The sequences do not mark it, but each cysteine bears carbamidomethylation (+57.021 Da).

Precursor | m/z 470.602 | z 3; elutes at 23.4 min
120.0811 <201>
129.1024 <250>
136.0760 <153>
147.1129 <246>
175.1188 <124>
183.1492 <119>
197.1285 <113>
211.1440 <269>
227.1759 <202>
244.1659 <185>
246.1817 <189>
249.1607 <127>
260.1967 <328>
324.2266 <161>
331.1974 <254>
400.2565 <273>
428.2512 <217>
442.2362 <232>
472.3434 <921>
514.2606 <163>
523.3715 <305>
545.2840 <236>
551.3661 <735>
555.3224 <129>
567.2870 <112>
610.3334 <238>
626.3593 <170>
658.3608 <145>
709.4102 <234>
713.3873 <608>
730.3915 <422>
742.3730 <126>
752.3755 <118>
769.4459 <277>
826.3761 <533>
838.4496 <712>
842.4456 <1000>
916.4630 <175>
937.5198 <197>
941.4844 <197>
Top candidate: IYVPVEVGHQIR 0.90
Modifications: none
Formula: C65H104N18O17
Calculated monoisotopic mass: 1408.7827 Da
Bond coverage: 4 of 11
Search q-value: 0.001
Peak assignments: {"imm. Y": 136.08, "y1": 175.12, "a2": 249.16, "y6": 709.41, "y7": 838.45, "y8": 937.52}

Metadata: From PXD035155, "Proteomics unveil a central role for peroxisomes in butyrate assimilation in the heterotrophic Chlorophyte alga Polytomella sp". The sample analysed here came from Polytomella sp. SAG 198.80. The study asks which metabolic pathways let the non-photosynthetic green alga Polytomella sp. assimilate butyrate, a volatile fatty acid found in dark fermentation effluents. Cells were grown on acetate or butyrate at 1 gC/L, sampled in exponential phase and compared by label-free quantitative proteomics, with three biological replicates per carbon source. The sample: strain: SAG 198.80; material: cells; medium: HBP medium with butyrate (1 gC/L); time: exponential growth phase. Proteins were subjected to digestion with trypsin. Measured on Q Exactive HF.